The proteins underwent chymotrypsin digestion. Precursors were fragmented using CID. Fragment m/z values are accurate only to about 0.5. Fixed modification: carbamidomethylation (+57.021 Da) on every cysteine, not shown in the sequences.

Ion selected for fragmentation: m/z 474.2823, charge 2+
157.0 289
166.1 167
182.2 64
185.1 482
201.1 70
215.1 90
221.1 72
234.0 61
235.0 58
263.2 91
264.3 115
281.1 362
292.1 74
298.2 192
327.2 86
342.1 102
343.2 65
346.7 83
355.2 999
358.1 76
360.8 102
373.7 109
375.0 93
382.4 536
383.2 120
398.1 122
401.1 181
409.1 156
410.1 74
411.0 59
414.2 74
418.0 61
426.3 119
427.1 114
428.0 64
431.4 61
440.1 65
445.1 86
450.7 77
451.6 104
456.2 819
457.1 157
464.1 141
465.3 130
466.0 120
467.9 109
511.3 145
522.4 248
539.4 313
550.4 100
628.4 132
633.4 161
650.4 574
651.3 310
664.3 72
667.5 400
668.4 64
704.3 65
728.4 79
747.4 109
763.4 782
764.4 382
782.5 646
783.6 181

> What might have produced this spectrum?
1) ALLQLKDF (very strong)

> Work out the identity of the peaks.
- 763.4: y6
- 782.5: b7
- 650.4: y5
- 382.4: y6^2
- 185.1: b2
- 667.5: b6
- 764.4: y6 iso1
- 281.1: y2
- 539.4: b5
- 651.3: y5 iso1
- 522.4: y4 or b5-NH3
- 298.2: b3
- 783.6: b7 iso1
- 166.1: y1
- 409.1: y3
- 465.3: precursor-H2O^2
- 426.3: b4
- 668.4: b6 iso1